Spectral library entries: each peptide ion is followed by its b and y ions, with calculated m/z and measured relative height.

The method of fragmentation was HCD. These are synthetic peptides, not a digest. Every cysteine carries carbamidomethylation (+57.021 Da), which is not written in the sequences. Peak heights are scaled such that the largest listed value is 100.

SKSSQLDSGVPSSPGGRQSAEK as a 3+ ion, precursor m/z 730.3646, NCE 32
147.113 16 y1
216.134 35 b2
276.155 7 y2
303.166 9 b3
347.193 3 y3
390.198 3 b4
465.244 37 y9++
495.249 1 b10++
508.760 17 y10++
518.257 5 b5
552.276 4 y11++
600.802 100 y12++
631.341 8 b6
650.336 4 y13++
678.847 3 y14++
722.363 19 y15++
746.368 11 b7
779.876 17 y16++
832.427 7 y8
833.400 4 b8
836.418 20 y17++
890.421 24 b9
900.448 9 y18++
929.480 48 y9
943.964 11 y19++
987.480 36 y20++
989.490 36 b10
1016.512 13 y10
1021.991 4 b21++
1103.544 13 y11
1200.597 67 y12
1260.607 3 b13
1356.687 1 y14

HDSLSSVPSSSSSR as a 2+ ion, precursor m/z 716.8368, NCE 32
175.119 5 y1
253.093 76 b2
340.125 21 b3
436.215 3 y4
453.209 12 b4
523.247 3 y5
540.241 9 b5
610.279 4 y6
627.273 5 b6
707.332 100 y7
726.342 15 b7
806.400 14 y8
893.432 26 y9
980.464 48 y10
1084.491 1 b11
1093.548 17 y11
1180.580 59 y12
1295.607 36 y13

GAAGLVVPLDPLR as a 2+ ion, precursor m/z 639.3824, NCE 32
129.066 4 b2
175.119 4 y1
200.103 4 b3
257.124 15 b4
355.713 5 y6++
370.208 25 b5
385.256 55 y3
405.248 2 y7++
469.277 23 b6
500.283 2 y4
568.345 4 b7
613.367 2 y5
710.420 100 y6
809.488 62 y7
908.556 57 y8
1021.640 5 y9
1078.662 6 y10